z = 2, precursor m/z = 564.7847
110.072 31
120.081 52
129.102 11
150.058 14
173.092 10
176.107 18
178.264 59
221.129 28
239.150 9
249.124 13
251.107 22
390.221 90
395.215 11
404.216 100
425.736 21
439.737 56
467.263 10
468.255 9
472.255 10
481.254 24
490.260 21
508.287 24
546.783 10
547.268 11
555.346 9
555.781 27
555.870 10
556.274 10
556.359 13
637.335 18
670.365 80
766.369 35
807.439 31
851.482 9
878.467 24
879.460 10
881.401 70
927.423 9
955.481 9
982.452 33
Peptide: VRLWDHATM
Reliability: very high
Calculated mass: 1127.5546 Da; Precursor mass error: +0.2 ppm; Backbone bonds with an ion: 5 of 8; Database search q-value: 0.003; Taxon: Homo sapiens
Explained peaks: 404.22 (b6^2), 670.37 (b5), 439.74 (b7^2), 807.44 (b6), 110.07 (immonium H), 555.78 (precursor-H2O^2), 481.25 (b8-H2O^2), 878.47 (b7), 251.11 (y2), 490.26 (b8^2), 150.06 (y1), 395.22 (b6-H2O^2), 556.27 (precursor-NH3^2), 173.09 (AT internal), 555.35 (b4), 239.15 (b2-NH3)

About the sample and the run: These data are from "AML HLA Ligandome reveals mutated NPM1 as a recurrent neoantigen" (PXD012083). Sample species: Homo sapiens. Experimental condition: clinical group: acute myeloid leukemia; extract: HLA-bound peptides (immunoprecipitation). The samples were not digested with a protease. Fragmentation | HCD.